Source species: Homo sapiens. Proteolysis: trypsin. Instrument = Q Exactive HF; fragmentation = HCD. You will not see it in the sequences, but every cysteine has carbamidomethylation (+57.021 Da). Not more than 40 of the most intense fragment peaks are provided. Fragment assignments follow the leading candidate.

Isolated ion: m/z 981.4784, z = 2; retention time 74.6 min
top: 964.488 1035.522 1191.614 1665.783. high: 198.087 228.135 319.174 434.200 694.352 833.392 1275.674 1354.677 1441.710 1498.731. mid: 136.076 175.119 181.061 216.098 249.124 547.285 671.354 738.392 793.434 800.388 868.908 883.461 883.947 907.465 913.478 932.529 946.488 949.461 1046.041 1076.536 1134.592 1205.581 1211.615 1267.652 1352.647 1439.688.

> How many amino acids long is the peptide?
The peptide is 19 residues long.

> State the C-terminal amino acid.
R, arginine.

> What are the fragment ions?
y1 175.119, y3 319.174, y4 434.200, y5 547.285, y6 694.352, y8 907.465, y9 964.488, y10 1035.522, y11 1134.592, y12 1191.614, y13 1354.677, y14 1441.710, y15 1498.731, b2 249.124, internal-SQ-H2O 198.087, internal-SQ 216.098, internal-GVA 228.135, Y immonium 136.076

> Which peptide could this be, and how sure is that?
- FTSQGSYGVAGNVFIDSGR | very strong

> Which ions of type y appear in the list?
y1, y3, y4, y5, y6, y8, y9, y10, y11, y12, y13, y14 and y15.

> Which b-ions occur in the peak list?
b2.

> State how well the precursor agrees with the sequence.
Theoretical m/z 981.4712; mass error +7.3 ppm.